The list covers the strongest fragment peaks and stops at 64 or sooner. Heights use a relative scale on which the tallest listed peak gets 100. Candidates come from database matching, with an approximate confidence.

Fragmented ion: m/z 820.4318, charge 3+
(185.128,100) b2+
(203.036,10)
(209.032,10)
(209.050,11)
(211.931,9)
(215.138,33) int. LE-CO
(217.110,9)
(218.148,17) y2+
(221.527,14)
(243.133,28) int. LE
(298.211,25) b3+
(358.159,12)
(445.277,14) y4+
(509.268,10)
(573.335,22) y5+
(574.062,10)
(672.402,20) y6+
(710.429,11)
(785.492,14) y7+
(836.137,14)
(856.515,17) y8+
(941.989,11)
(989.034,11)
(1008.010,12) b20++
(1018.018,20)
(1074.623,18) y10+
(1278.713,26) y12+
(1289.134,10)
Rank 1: AILEGTATETGHGFFAALVQNLAK (confidence 0.90)
Modifications: none | Molecular formula: C111H175N29O34 | Theoretical neutral mass: 2458.2856 Da | Explained intensity: 67% | Backbone bonds with an ion: 10 of 23 | Protein match: DNA-binding protein Fis / transcriptional regulator, Fis family (NITMOv2_0458, A0A0K2G7P6) | Location: 23-46 | Species: Nitrospira moscoviensis | Measured neutral mass: 2458.274 Da | Order not shown by the fragments: A1-I2, E4-H12, G13-F14, F15-A16, N21-L22, A23-K24

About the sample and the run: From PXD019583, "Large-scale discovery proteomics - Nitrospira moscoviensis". Sampled organism(s): Nitrospira moscoviensis. Experimental condition: run type: fraction series; strain: M-1; genome: NZ_CP011801.1; material: cells; medium: NOB mineral salts medium with nitrite; setting: membrane bioreactor, steady state; extract: soluble protein fraction, high pH reversed-phase fractionated; fraction: high pH fraction 2. Digestion protease: trypsin. Instrument = Q Exactive.